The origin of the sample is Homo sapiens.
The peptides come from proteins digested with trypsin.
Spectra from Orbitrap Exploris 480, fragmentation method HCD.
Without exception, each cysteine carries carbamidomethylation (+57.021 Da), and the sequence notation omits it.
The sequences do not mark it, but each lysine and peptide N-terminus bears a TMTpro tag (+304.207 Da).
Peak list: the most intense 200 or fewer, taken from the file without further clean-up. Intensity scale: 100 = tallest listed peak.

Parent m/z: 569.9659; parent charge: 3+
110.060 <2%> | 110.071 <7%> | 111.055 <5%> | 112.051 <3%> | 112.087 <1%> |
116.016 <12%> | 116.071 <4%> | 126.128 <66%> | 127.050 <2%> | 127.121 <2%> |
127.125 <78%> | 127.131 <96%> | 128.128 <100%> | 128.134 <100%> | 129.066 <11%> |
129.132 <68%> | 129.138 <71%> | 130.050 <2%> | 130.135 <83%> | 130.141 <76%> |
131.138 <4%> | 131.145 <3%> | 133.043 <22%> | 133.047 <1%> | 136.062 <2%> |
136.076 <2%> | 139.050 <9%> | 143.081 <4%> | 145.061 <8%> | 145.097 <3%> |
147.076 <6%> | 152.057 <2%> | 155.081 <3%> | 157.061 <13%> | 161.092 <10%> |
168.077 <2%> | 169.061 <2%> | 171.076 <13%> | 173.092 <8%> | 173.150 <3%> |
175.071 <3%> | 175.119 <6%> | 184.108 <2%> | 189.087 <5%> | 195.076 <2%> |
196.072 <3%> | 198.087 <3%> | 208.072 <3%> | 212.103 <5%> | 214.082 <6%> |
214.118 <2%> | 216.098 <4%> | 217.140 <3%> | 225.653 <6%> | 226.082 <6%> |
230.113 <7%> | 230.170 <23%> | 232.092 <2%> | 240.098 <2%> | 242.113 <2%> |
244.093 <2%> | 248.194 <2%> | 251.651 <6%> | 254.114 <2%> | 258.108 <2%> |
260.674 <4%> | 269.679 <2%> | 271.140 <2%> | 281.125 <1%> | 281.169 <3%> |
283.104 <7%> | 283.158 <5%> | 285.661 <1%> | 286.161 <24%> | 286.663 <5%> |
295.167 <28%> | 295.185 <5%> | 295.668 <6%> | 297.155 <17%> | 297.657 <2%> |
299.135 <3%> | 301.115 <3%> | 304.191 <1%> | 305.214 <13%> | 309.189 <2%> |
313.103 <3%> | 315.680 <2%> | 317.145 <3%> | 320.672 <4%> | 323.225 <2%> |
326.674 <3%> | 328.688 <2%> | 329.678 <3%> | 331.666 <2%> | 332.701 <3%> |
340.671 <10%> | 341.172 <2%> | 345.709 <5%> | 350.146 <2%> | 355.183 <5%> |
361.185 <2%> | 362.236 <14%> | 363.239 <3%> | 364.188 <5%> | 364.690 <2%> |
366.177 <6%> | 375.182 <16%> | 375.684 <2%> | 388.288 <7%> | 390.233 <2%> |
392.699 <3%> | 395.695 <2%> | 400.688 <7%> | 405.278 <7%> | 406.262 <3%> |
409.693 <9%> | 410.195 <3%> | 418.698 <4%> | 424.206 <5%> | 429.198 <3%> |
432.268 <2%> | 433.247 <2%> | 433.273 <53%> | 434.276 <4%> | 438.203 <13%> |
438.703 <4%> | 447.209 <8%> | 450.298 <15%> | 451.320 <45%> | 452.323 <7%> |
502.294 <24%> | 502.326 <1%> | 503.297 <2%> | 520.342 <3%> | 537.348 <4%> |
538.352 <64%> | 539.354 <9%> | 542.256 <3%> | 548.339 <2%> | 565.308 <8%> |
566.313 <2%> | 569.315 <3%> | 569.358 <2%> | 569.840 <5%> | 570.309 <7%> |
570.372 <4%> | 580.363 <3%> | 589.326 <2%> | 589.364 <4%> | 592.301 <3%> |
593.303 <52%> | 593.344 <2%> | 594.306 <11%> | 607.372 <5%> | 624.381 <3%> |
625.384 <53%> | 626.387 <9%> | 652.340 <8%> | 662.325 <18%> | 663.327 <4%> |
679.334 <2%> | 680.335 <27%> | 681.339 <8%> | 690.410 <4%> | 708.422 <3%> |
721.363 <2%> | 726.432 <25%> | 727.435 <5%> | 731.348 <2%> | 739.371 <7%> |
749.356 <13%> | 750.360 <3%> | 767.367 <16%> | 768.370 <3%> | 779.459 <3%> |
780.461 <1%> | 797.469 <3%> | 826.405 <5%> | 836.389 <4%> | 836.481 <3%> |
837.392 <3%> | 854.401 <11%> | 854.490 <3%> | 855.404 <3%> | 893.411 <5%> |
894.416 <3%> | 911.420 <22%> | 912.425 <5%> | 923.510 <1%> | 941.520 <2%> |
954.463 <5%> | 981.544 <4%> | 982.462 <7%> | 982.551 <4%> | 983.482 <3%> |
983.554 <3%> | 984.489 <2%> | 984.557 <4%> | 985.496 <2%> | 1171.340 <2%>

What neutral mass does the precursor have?
The calculation (m/z − 1.00728) × 3 returns 1706.876 Da.

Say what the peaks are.
451.320 = y1 | 538.352 = y2 | 269.679 = y2²⁺ | 625.384 = y3 | 726.432 = y4 | 797.469 = y5 | 854.490 = y6 | 941.520 = y7 | 362.236 = b1 | 433.273 = b2 | 593.303 = b3 | 680.335 = b4 | 767.367 = b5 | 854.401 = b6 | 911.420 = b7 | 982.462 = b8 | 520.342 = y2-H2O | 260.674 = y2-H2O²⁺ | 607.372 = y3-H2O | 304.191 = y3-H2O²⁺ | 708.422 = y4-H2O | 779.459 = y5-H2O | 390.233 = y5-H2O²⁺ | 836.481 = y6-H2O | 923.510 = y7-H2O | 662.325 = b4-H2O | 749.356 = b5-H2O | 836.389 = b6-H2O | 893.411 = b7-H2O | 405.278 = a2 | 565.308 = a3 | 652.340 = a4 | 739.371 = a5 | 826.405 = a6 | 954.463 = a8 | 127.050 = SG-H2O internal | 129.066 = GA internal | 145.061 = SG internal | 145.097 = AT-CO internal | 147.076 = SS-CO internal | 155.081 = AT-H2O internal | 157.061 = SS-H2O internal | 161.092 = TS-CO internal | 171.076 = TS-H2O internal | 173.092 = AT internal | 175.071 = SS internal | 189.087 = TS internal | 198.087 = SGA-H2O internal | 212.103 = GAT-H2O internal | 214.082 = SSG-H2O internal | 216.098 = SGA internal | 230.113 = GAT internal | 232.092 = SSG internal | 317.145 = SGAT internal | 133.043 = imm C(cam) | 305.214 = tag ion | 126.128 = reporter ion | 127.121 = reporter ion | 127.125 = reporter ion | 127.131 = reporter ion | 128.128 = reporter ion | 128.134 = reporter ion | 129.132 = reporter ion | 129.138 = reporter ion | 130.135 = reporter ion | 130.141 = reporter ion | 131.138 = reporter ion | 131.145 = reporter ion | 363.239 = b1 iso1 | 434.276 = b2 iso1 | 452.323 = y1 iso1 | 539.354 = y2 iso1 | 566.313 = a3 iso1 | 594.306 = b3 iso1 | 626.387 = y3 iso1 | 663.327 = b4-H2O iso1 | 681.339 = b4 iso1 | 727.435 = y4 iso1 | 750.360 = b5-H2O iso1 | 768.370 = b5 iso1 | 780.461 = y5-H2O iso1 | 837.392 = b6-H2O iso1 | 855.404 = b6 iso1 | 894.416 = b7-H2O iso1 | 912.425 = b7 iso1

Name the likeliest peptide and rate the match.
  GACSSSGATSSK (confidence 0.99)

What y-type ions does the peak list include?
y1, y2, y3, y4, y5, y6 and y7.